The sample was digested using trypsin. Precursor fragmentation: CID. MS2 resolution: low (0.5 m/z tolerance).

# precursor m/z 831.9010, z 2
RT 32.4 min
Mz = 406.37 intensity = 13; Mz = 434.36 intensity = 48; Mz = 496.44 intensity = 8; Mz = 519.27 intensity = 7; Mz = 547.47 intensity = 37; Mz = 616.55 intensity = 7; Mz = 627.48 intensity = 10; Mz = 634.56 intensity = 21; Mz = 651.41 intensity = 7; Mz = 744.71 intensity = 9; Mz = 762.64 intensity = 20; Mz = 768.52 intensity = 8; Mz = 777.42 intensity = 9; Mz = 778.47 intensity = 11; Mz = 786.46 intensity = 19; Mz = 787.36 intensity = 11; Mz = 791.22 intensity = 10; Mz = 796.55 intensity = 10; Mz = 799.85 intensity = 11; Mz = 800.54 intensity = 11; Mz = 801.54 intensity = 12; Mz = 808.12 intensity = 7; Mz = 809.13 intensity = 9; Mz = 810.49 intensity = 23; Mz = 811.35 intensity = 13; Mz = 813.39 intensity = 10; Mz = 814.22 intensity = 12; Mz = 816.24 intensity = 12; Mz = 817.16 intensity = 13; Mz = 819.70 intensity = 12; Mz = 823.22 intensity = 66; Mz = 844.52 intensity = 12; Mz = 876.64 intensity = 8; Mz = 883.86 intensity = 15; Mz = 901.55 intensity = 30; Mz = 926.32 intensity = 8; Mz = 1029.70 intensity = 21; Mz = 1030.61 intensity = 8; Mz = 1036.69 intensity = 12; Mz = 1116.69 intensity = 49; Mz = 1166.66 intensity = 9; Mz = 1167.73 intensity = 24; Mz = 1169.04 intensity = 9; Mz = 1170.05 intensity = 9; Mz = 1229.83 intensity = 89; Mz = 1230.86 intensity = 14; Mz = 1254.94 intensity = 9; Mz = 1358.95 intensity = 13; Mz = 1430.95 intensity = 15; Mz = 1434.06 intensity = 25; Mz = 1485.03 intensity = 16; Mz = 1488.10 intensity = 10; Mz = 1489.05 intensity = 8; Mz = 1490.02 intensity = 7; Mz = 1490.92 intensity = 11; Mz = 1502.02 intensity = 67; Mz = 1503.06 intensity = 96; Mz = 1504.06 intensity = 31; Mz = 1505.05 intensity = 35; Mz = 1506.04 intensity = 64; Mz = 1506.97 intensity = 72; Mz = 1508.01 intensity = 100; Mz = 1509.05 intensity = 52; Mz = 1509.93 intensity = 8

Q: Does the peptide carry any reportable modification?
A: Yes. Modification(s): a TMTpro tag on the N-terminus and carbamidomethylation on C7.

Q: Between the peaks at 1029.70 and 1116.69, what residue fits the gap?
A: Peak-to-peak difference 86.99; matches serine (S), residue mass 87.03.

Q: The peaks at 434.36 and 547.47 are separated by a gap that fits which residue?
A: The difference is 113.11, which corresponds to leucine or isoleucine (L/I), residue mass 113.08.

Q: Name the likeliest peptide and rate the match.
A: [TMTpro]-ELSQGGC[Carbamidomethyl]MSSFR
Reliability: 99%

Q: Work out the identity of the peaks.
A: 406.37: a1 | 434.36: b1 | 496.44: y4 | 547.47: b2 | 616.55: b3-H2O | 627.48: y5 | 634.56: b3 | 744.71: b4-H2O | 762.64: b4 | 801.54: b5-H2O | 819.70: b5 | 823.22: precursor-H2O^2 | 844.52: y7 | 876.64: b6 | 901.55: y8 | 1029.70: y9 | 1030.61: y9 13C | 1036.69: b7 | 1116.69: y10 | 1167.73: b8 | 1229.83: y11 | 1230.86: y11 13C